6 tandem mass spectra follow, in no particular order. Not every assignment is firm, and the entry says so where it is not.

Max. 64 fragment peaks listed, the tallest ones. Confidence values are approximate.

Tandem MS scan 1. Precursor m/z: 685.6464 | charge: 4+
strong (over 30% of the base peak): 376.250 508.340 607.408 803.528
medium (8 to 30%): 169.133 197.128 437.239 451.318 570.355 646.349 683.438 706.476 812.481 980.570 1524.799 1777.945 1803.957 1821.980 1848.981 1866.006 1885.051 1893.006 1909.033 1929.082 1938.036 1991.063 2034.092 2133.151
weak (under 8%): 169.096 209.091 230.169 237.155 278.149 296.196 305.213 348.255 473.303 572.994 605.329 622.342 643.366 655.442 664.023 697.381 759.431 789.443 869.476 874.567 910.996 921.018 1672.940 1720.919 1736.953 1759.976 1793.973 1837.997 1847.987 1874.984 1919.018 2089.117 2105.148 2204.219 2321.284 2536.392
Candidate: no reliable match

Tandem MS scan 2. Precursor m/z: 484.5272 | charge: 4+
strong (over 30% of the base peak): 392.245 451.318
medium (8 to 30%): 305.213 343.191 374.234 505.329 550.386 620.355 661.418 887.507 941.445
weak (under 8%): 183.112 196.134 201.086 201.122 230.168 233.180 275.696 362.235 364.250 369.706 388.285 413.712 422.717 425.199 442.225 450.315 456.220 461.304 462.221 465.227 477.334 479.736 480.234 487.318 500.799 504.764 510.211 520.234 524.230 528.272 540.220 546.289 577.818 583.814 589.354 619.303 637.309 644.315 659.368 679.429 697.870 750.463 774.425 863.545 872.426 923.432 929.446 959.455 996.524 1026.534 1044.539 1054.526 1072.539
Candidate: (+304.21)-SLDLDSIIAEVK(+304.21) and an aluminium ion in place of three protons (+23.958 Da), position not fixed by the fragments - fairly high, 90%
Peak annotations: y(1) = 451.318 | y(2) = 550.386 | y(2)²⁺ = 275.696 | y(3) = 679.429 | y(4) = 750.463 | y(5) = 863.545 | b(1) = 392.245 | b(2) = 505.329 | b(3) = 620.355 | b(5) = 872.426 | b(6) = 959.455 | b(7) = 1072.539 | y(3)-H2O = 661.418 | b(2)-H2O = 487.318 | b(6)-H2O = 941.445 | b(7)-H2O = 1054.526 | a(1) = 364.250 | a(2) = 477.334 | a(7) = 1044.539 | SI-H2O internal = 183.112 | AE internal = 201.086 | SI internal = 201.122 | whole tag = 305.213

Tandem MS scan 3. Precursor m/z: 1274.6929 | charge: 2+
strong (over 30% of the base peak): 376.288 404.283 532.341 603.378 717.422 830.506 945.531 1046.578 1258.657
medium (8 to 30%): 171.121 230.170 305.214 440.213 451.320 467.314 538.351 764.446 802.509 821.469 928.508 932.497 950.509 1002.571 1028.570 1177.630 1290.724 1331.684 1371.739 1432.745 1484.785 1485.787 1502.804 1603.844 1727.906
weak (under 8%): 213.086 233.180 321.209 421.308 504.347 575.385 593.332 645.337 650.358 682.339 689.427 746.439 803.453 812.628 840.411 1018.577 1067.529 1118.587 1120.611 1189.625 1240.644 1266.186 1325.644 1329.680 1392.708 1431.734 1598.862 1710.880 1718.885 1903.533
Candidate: (+304.21)-VQANLDTPDINIEGP(+15.99)EAK(+304.21) - very low, 30%; another sequence or form - medium, 70%
Peak annotations: y(1) = 451.320 | y(4) = 764.446 | y(5) = 821.469 | y(6) = 950.509 | y(8) = 1177.630 | y(9) = 1290.724 | y(11) = 1502.804 | y(12) = 1603.844 | y(13) = 1718.885 | b(1) = 404.283 | b(2) = 532.341 | b(3) = 603.378 | b(4) = 717.422 | b(5) = 830.506 | b(6) = 945.531 | b(7) = 1046.578 | b(9) = 1258.657 | b(10) = 1371.739 | b(11) = 1485.787 | b(12) = 1598.862 | b(13) = 1727.906 | y(4)-H2O = 746.439 | y(5)-H2O = 803.453 | y(6)-H2O = 932.497 | y(11)-H2O = 1484.785 | b(6)-NH3 = 928.508 | b(7)-H2O = 1028.570 | b(9)-H2O = 1240.644 | b(13)-NH3 = 1710.880 | a(1) = 376.288 | a(2) = 504.347 | a(3) = 575.385 | a(4) = 689.427 | a(5) = 802.509 | prec-NH3²⁺ = 1266.186 | PD internal = 213.086 | PDIN internal = 440.213 | PDINIE internal = 682.339 | whole tag = 305.214

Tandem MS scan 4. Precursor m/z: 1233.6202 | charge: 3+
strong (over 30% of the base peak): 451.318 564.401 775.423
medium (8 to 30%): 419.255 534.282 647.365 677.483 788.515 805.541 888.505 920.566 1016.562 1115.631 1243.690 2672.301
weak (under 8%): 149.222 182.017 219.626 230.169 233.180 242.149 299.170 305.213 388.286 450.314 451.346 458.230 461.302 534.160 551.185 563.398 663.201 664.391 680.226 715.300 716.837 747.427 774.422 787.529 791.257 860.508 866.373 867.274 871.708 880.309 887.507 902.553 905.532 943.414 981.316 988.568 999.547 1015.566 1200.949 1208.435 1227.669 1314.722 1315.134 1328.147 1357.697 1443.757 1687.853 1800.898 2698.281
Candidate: [+304.2071]-NDLQLQVQAEQDNLNDAEERC[+45.9877]DQLIK[+304.2071] with an M+2 precursor - medium, 75%; [+304.2071]-NDLQLQVQAEQDNLN[+0.9840]DAEERC[+45.9877]DQLIK[+304.2071] with an M+1 precursor - very low, 10%; another sequence or form - very low, 15%
Deamidation and a 13C precursor both add about 1 Da.
Peak annotations (first sequence): y(1) = 451.318 | y(2) = 564.401 | y(3) = 677.483 | y(4) = 805.541 | y(5) = 920.566 | b(1) = 419.255 | b(2) = 534.282 | b(3) = 647.365 | b(4) = 775.423 | b(5) = 888.505 | b(6) = 1016.562 | b(7) = 1115.631 | b(8) = 1243.690 | b(9) = 1314.722 | b(10) = 1443.757 | b(13) = 1800.898 | y(4)-H2O = 787.529 | y(4)-NH3 = 788.515 | y(5)-H2O = 902.553 | a(4) = 747.427 | a(5) = 860.508 | a(6) = 988.568 | LQ internal = 242.149 | VQA internal = 299.170 | whole tag = 305.213

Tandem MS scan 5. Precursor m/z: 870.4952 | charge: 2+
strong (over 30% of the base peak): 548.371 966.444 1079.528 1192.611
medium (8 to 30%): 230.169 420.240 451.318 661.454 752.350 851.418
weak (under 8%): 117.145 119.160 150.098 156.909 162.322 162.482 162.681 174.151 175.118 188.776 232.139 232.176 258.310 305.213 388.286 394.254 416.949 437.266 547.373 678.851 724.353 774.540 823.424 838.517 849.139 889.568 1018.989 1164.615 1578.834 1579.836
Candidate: (+304.21)-DW(+31.99)NVDLIPK(+304.21) - fairly high, 90%
Peak annotations: y(1) = 451.318 | y(2) = 548.371 | y(3) = 661.454 | y(4) = 774.540 | y(5) = 889.568 | b(1) = 420.240 | b(3) = 752.350 | b(4) = 851.418 | b(5) = 966.444 | b(6) = 1079.528 | b(7) = 1192.611 | a(3) = 724.353 | a(4) = 823.424 | a(7) = 1164.615 | whole tag = 305.213

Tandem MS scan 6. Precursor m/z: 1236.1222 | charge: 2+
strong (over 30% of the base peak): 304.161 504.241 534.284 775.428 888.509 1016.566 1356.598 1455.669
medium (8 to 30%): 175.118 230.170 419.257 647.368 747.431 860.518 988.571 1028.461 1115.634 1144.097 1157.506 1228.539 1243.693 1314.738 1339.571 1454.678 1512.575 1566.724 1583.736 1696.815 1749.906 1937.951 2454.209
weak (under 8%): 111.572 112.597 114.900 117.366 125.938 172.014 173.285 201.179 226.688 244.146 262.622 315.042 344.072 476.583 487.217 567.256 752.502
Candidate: (+304.21)-NDLQLQVQAEAD(-18.01)GLADAEER - low, 45%; (+304.21)-NDLQLQVQAEADGLAD(-18.01)AEER - low, 40%; another sequence or form - very low, 15%
The site of the modification is ambiguous.
Peak annotations (first sequence): y(1) = 175.118 | y(2) = 304.161 | y(4) = 504.241 | y(10) = 1028.461 | y(11) = 1157.506 | y(12) = 1228.539 | y(13) = 1356.598 | y(14) = 1455.669 | y(15) = 1583.736 | y(16) = 1696.815 | y(18) = 1937.951 | b(1) = 419.257 | b(2) = 534.284 | b(3) = 647.368 | b(4) = 775.428 | b(5) = 888.509 | b(6) = 1016.566 | b(7) = 1115.634 | b(8) = 1243.693 | b(9) = 1314.738 | y(4)-NH3 = 487.217 | y(13)-NH3 = 1339.571 | a(4) = 747.431 | a(5) = 860.518 | a(6) = 988.571

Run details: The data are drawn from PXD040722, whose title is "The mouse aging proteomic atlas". The sample material stems from Mus musculus. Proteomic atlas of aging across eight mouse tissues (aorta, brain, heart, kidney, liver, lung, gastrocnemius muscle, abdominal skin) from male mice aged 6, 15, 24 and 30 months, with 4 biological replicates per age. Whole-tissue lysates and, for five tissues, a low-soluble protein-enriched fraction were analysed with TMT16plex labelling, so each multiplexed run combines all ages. Enzyme: trypsin. The measurements were made on Orbitrap Fusion Lumos.